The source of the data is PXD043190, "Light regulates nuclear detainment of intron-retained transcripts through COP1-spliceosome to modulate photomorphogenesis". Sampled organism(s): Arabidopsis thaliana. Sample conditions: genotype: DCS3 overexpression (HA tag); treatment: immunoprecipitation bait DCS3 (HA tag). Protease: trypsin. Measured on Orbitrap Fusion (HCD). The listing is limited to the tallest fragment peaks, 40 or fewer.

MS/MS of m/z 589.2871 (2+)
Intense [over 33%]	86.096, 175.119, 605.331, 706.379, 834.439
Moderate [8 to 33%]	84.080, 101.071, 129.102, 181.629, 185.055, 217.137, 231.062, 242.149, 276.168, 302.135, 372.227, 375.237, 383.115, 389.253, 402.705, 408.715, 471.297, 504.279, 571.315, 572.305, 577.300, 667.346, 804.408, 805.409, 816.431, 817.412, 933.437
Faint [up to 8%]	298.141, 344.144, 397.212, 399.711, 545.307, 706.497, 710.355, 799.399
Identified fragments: 175.119 = y1, 276.168 = y2, 375.237 = y3, 504.279 = y4, 605.331 = y5, 706.379 = y6, 834.439 = y7, 231.062 = b2, 344.144 = b3, 816.431 = y7-H2O, 817.412 = y7-NH3, 408.715 = y7-H2O++, 242.149 = int(IQ), 86.096 = imm. L/I, 101.071 = imm. Q
Interpretation: DDIQTTEVTR
Confidence in the match: 99%
Modifications: none; Formula: C47H80N14O21; Theoretical neutral mass: 1176.5622 Da; Error: -2.2 ppm; Cleavages seen: 8 of 9; Order not fixed by the main ion series: none